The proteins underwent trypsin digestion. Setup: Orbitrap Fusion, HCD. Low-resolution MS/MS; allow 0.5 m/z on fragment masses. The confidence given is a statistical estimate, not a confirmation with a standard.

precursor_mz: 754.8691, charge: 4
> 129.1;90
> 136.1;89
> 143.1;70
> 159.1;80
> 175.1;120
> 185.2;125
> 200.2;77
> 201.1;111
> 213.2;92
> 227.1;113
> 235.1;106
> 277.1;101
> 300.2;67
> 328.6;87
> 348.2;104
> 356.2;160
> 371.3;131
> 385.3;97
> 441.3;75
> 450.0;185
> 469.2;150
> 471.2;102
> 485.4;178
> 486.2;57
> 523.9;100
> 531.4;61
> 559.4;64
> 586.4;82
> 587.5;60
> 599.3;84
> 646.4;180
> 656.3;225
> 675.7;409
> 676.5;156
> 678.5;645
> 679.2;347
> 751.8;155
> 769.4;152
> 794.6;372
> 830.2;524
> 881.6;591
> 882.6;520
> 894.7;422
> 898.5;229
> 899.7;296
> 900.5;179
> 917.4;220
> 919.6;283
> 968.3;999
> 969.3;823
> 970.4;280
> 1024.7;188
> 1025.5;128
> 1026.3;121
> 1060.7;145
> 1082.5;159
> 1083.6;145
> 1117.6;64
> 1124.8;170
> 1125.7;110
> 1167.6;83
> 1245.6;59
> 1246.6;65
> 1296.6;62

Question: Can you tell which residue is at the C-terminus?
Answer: The residue is arginine (R).

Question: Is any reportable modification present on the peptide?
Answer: No, none to report.

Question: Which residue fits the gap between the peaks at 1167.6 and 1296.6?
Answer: Spacing 129.0 -> glutamate (E), residue mass 129.0.

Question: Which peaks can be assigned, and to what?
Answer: {"y15 2+": 968.3, "y13 2+": 830.2, "y14 2+": 894.7, "y12 2+": 794.6, "b7": 898.5, "b5": 656.3, "y7": 917.4, "y16 2+": 1024.7, "b7 2+": 450.0, "b8 2+": 485.4, "y18 2+": 1124.8, "b9": 1082.5, "b6": 769.4, "y1": 175.1, "b3": 471.2, "b6 2+": 385.3, "a1": 129.1, "imm(Y)": 136.1, "b5 2+": 328.6, "b4": 599.3, "y9": 1167.6, "imm(W)": 159.1, "b2 2+": 143.1, "b4 2+": 300.2, "y10": 1296.6, "y4": 531.4}

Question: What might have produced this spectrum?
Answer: RQWQGIEAIFEAYQEHIEEQNLER
ID confidence: very strong

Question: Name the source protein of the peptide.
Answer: Genetic suppressor element 1 (Gse1, Q3U3C9), residues 1117 to 1140.

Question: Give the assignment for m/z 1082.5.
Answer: The annotation at m/z 1082.5 is b9, which stands for the first 9 residues (RQWQGIEAI), charge 1+.

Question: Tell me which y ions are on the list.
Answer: y1, y4, y7, y9, y10, y12, y13, y14, y15, y16 and y18.